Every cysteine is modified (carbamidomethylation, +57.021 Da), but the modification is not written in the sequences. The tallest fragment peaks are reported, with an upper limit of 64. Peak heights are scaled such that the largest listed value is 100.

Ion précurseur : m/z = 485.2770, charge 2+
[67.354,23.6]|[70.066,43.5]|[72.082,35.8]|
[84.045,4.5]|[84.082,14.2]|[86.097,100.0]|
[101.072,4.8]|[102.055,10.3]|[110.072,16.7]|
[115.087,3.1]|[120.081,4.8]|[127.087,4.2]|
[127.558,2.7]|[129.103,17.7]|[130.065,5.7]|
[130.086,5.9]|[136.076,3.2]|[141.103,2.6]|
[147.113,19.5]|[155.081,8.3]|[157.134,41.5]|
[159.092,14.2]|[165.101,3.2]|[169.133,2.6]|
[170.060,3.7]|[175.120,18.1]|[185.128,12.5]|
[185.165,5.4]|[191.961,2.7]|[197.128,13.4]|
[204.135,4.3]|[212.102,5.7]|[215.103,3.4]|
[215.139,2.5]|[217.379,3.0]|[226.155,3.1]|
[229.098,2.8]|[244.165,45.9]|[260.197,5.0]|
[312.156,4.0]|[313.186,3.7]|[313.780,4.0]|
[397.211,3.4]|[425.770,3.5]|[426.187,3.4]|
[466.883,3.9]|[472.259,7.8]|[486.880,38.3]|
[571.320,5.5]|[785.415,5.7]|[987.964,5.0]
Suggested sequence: AIVDVPMPK
Confidence in the match: very strong, 98%
Also possible: nothing close
Modified residues: none
Precursor error: +3.0 ppm
Backbone bonds with an ion: 5 of 8
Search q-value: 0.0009
Measured neutral mass: 968.539 Da
Identified fragments: 70.066 -> imm(P); 72.082 -> imm(V); 84.082 -> imm(K-NH3); 86.097 -> imm(L/I); 129.103 -> y1-H2O; 130.086 -> y1-NH3; 147.113 -> y1; 157.134 -> a2; 169.133 -> int. VP-CO; 185.128 -> b2; 197.128 -> int. VP; 215.103 -> int. VD; 226.155 -> y2-H2O; 229.098 -> int. PM; 244.165 -> y2; 312.156 -> int. DVP; 472.259 -> y4; 571.320 -> y5; 785.415 -> y7

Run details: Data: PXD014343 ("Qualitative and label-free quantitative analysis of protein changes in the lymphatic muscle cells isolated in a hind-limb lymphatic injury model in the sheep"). The sample was sourced from Ovis aries. The sample: material: primary lymphatic muscle cells (cultured); medium: DMEM high glucose with 10% fetal bovine serum; pooling: cells pooled from three sheep by leg of origin. Digestion protease: trypsin. The experiment used Q Exactive as its mass spectrometer.